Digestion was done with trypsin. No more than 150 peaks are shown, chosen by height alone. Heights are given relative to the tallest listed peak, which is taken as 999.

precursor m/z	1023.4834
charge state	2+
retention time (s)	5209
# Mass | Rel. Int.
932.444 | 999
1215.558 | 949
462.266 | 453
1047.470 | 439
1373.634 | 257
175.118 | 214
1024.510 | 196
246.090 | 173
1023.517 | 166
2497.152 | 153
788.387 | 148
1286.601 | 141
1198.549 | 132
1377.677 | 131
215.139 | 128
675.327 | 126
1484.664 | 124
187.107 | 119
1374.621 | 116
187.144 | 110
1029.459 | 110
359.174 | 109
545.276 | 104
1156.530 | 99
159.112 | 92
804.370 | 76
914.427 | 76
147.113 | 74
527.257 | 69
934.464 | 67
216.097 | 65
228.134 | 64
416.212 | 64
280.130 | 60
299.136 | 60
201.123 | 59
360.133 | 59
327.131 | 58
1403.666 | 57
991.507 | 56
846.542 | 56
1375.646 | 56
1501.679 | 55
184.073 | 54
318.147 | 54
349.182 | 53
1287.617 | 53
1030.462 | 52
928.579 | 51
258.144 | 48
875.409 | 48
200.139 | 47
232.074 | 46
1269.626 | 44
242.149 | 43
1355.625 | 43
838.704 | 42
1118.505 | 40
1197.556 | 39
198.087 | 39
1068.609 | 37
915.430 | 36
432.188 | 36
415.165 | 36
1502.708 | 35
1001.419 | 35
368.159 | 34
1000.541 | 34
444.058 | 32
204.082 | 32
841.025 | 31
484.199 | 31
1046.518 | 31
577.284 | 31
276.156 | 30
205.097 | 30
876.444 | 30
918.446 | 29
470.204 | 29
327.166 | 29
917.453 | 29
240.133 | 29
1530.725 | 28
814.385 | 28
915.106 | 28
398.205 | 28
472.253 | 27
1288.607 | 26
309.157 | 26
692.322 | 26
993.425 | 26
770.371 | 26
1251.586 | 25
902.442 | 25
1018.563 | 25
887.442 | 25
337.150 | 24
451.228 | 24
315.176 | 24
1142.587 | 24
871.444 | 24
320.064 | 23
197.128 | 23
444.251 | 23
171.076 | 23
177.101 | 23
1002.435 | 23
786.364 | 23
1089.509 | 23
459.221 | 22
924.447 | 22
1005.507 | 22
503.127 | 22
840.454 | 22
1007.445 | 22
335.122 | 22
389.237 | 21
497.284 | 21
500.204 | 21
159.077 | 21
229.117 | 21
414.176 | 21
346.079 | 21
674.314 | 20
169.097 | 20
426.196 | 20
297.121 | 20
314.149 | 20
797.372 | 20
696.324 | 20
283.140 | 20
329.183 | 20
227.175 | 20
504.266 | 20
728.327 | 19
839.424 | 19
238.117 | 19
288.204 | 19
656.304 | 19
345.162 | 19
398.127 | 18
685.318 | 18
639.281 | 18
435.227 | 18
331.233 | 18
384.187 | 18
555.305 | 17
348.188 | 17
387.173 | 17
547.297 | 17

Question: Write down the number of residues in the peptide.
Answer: Peptide length = 20 residues.

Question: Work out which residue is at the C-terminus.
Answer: Arginine, written R.

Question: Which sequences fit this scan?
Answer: SVMNLQSAPAN(deam)GSPNDLSSR
How sure: 99%

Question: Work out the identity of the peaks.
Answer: 175.12 y1; 349.18 y3; 462.27 y4; 577.28 y5; 788.39 y7; 875.41 y8; 932.44 y9; 1047.47 y10; 1118.51 y11; 1215.56 y12; 1286.60 y13; 1373.63 y14; 1501.68 y15; 187.11 b2; 318.15 b3; 432.19 b4; 545.28 b5; 1355.63 b14; 444.25 y4-H2O; 674.31 y6-NH3; 770.37 y7-H2O; 914.43 y9-H2O; 1029.46 y10-H2O; 1197.56 y12-H2O; 1484.66 y15-NH3; 169.10 b2-H2O; 414.18 b4-H2O; 415.17 b4-NH3; 527.26 b5-H2O; 656.30 b6-NH3; 814.39 b8-NH3; 159.11 a2; 159.08 internal-SA; 198.09 internal-QS-H2O; 200.14 internal-NL-CO; 201.12 internal-LS; 216.10 internal-QS; 228.13 internal-NL; 229.12 internal-DL; 240.13 internal-APA; 242.15 internal-LQ; 246.09 internal-MN; 299.14 internal-SPN; 327.13 internal-PND; 327.17 internal-SAPA; 329.18 internal-LQS; 359.17 internal-MNL; 384.19 internal-QSAP; 915.43 y9-H2O isotope; 1030.46 y10-H2O isotope

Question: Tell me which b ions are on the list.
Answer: b2, b3, b4, b5 and b14.

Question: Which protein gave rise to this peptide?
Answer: Putative glutaredoxin, grx (G4V9X6), residues 101 to 120.